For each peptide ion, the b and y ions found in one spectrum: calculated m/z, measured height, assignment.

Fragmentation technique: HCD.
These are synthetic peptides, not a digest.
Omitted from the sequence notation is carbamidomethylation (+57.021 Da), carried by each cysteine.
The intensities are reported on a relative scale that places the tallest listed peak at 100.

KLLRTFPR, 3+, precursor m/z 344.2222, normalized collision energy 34
BEGIN PEAKS
175.119 <9> "y1",
272.172 <7> "y2",
338.698 <3> "y5^2",
395.240 <28> "y6^2",
419.240 <4> "y3",
451.782 <100> "y7^2",
520.288 <10> "y4"
END PEAKS

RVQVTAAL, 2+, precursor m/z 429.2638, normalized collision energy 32
BEGIN PEAKS
132.102 <62> "y1",
203.139 <27> "y2",
256.177 <3> "b2",
292.679 <10> "b5^2",
328.198 <2> "b6^2",
384.235 <23> "b3",
483.304 <14> "b4",
584.352 <27> "b5",
655.389 <100> "b6",
726.426 <59> "b7"
END PEAKS

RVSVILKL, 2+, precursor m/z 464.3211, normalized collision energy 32
BEGIN PEAKS
132.102 <4> "y1",
260.197 <25> "y2",
343.209 <1> "b3",
373.281 <4> "y3",
442.277 <25> "b4",
555.361 <76> "b5",
668.445 <100> "b6",
796.540 <9> "b7"
END PEAKS

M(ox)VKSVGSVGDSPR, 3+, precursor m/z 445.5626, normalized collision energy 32
BEGIN PEAKS
175.119 <8> "y1",
247.111 <3> "b2",
272.172 <7> "y2",
353.184 <1> "b7^2",
359.204 <41> "y3",
462.238 <2> "b4",
474.231 <14> "y4",
531.252 <100> "y5",
532.258 <21> "b11^2",
561.307 <3> "b5",
618.328 <6> "b6",
630.321 <8> "y6",
705.360 <16> "b7",
717.353 <3> "y7"
END PEAKS

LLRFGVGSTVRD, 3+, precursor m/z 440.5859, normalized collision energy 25
BEGIN PEAKS
134.045 <1> "y1",
227.175 <5> "b2",
245.635 <11> "y4^2",
289.151 <9> "y5^2",
290.146 <8> "y2",
294.187 <9> "b5^2",
317.661 <3> "y6^2",
343.721 <10> "b6^2",
367.196 <2> "y7^2",
372.232 <5> "b7^2",
383.277 <6> "b3",
389.214 <36> "y3",
415.748 <3> "b8^2",
490.262 <55> "y4",
530.345 <2> "b4",
547.291 <58> "y10^2",
577.294 <34> "y5",
587.366 <55> "b5",
603.833 <76> "y11^2",
634.315 <100> "y6",
686.435 <41> "b6",
733.384 <2> "y7",
743.456 <16> "b7",
830.488 <4> "b8"
END PEAKS

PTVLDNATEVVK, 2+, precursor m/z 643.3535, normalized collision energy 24
BEGIN PEAKS
147.113 <16> "y1",
199.108 <48> "b2",
246.181 <14> "y2",
298.176 <39> "b3",
345.250 <9> "y3",
411.260 <20> "b4",
474.292 <4> "y4",
494.769 <1> "y9^2",
526.287 <22> "b5",
544.303 <5> "y10^2",
575.340 <11> "y5",
594.827 <5> "y11^2",
640.330 <4> "b6",
646.377 <11> "y6",
711.367 <3> "b7",
760.420 <34> "y7",
812.415 <1> "b8",
875.447 <80> "y8",
941.457 <10> "b9",
988.531 <100> "y9",
1040.526 <12> "b10",
1087.599 <86> "y10",
1139.594 <8> "b11",
1188.647 <28> "y11"
END PEAKS

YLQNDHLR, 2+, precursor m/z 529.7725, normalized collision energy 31
BEGIN PEAKS
175.119 <14> "y1",
277.155 <17> "b2",
288.203 <7> "y2",
391.699 <12> "y6^2",
405.213 <3> "b3",
425.262 <28> "y3",
448.241 <28> "y7^2",
540.289 <12> "y4",
654.332 <53> "y5",
782.390 <100> "y6",
895.474 <18> "y7"
END PEAKS

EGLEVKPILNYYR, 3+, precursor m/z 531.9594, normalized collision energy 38
BEGIN PEAKS
175.119 <34> "y1",
187.071 <13> "b2",
251.126 <2> "y3^2",
300.155 <10> "b3",
338.182 <23> "y2",
429.198 <2> "b4",
469.758 <12> "y7^2",
501.246 <38> "y3",
533.806 <12> "y8^2",
615.289 <95> "y4",
728.373 <52> "y5",
841.457 <14> "y6",
938.509 <100> "y7",
1066.604 <5> "y8",
1165.673 <2> "y9"
END PEAKS

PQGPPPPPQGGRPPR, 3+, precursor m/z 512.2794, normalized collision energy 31
BEGIN PEAKS
226.119 <26> "b2",
283.140 <11> "b3",
369.224 <4> "y3",
477.246 <2> "b5",
481.270 <9> "y9^2",
529.796 <30> "y10^2",
578.323 <39> "y11^2",
626.849 <28> "y12^2",
655.360 <100> "y13^2",
719.389 <7> "y14^2",
1058.585 <4> "y10",
1155.638 <2> "y11"
END PEAKS

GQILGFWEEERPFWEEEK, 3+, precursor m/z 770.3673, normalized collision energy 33
BEGIN PEAKS
147.113 <17> "y1",
186.087 <100> "b2",
276.155 <12> "y2",
299.171 <26> "b3",
405.198 <7> "y3",
412.255 <1> "b4",
534.241 <7> "y4",
689.817 <3> "y10^2",
720.320 <5> "y5",
754.339 <4> "y11^2",
847.378 <13> "y12^2",
920.912 <7> "y13^2",
949.423 <28> "y14^2",
964.441 <7> "y7",
1005.965 <19> "y15^2",
1062.507 <7> "y16^2",
1120.542 <4> "y8",
1126.537 <1> "y17^2",
1249.585 <4> "y9",
1378.627 <5> "y10",
1507.670 <8> "y11",
1693.749 <4> "y12"
END PEAKS

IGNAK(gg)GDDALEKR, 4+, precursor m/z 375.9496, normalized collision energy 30
BEGIN PEAKS
171.113 <9> "b2",
175.119 <20> "y1",
273.174 <14> "y4^2",
285.156 <8> "b3",
303.214 <33> "y2",
308.692 <35> "y5^2",
356.193 <6> "b4",
366.206 <23> "y6^2",
382.535 <2> "y9^3",
406.214 <7> "y10^3",
423.719 <10> "y7^2",
432.257 <73> "y3",
444.229 <15> "y11^3",
452.230 <100> "y8^2",
463.236 <3> "y12^3",
545.341 <37> "y4",
573.299 <15> "y9^2",
608.818 <14> "y10^2",
616.378 <18> "y5",
731.405 <14> "y6",
846.432 <6> "y7",
903.453 <35> "y8"
END PEAKS

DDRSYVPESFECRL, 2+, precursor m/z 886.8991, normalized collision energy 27
BEGIN PEAKS
387.162 <6> "b3",
448.234 <17> "y3",
474.194 <1> "b4",
637.258 <3> "b5",
736.326 <14> "b6",
771.872 <48> "y12^2",
811.377 <10> "y6",
821.352 <10> "b13^2",
829.386 <100> "y13^2",
962.421 <7> "b8",
1037.472 <18> "y8",
1136.541 <2> "y9",
1299.604 <1> "y10",
1325.564 <5> "b11",
1386.636 <2> "y11"
END PEAKS

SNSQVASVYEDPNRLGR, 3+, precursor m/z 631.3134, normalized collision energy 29
BEGIN PEAKS
175.119 <2> "y1",
202.082 <21> "b2",
289.114 <9> "b3",
345.224 <1> "y3",
356.714 <35> "y6^2",
414.228 <4> "y7^2",
417.173 <4> "b4",
478.749 <2> "y8^2",
516.241 <3> "b5",
560.281 <11> "y9^2",
609.815 <8> "y10^2",
653.331 <34> "y11^2",
688.849 <100> "y12^2",
712.421 <15> "y6",
738.384 <58> "y13^2",
802.413 <18> "y14^2",
827.448 <1> "y7",
845.929 <42> "y15^2"
END PEAKS